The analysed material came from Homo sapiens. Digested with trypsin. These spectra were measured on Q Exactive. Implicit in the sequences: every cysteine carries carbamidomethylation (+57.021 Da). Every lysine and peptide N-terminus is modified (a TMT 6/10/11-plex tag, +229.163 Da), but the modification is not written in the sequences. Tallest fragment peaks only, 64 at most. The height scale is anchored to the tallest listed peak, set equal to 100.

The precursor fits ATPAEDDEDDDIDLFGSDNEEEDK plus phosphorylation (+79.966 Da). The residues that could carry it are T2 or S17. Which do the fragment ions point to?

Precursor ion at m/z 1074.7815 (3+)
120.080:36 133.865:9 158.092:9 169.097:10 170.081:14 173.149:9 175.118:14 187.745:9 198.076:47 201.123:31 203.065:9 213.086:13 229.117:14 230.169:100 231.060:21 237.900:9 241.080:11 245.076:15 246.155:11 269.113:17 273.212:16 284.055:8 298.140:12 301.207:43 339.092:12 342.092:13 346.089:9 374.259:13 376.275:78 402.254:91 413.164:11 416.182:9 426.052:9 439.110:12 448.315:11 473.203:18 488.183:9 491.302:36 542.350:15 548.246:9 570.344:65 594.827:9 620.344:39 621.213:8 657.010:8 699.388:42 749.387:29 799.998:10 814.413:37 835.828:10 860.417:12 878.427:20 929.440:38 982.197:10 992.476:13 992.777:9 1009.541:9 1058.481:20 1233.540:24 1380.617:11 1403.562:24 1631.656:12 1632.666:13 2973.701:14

Looking at b2 at 402.254, b4 at 570.344 and b5 at 699.388, the match is with S17, not with T2. The residue carrying it is S17: ATPAEDDEDDDIDLFGS[Phospho]DNEEEDK.

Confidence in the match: almost certain, 99%
Assignments:
immonium F	120.080
internal-PA	169.097
internal-DI-CO	201.123
internal-DD-CO	203.065
internal-DI	229.117
intact tag	230.169
internal-DD	231.060
internal-ED	245.076
y2 2+	246.155
a1	273.212
internal-PAE	298.140
b1	301.207
internal-DDD	346.089
a2	374.259
y1	376.275
b2	402.254
internal-PAED	413.164
y2	491.302
a4	542.350
b4	570.344
y3	620.344
b5	699.388
y4	749.387
b6	814.413
y5-H2O	860.417
y5	878.427
b7	929.440
y6	992.476
b8	1058.481
y9-H3PO4	1233.540
y10-H3PO4	1380.617
b11	1403.562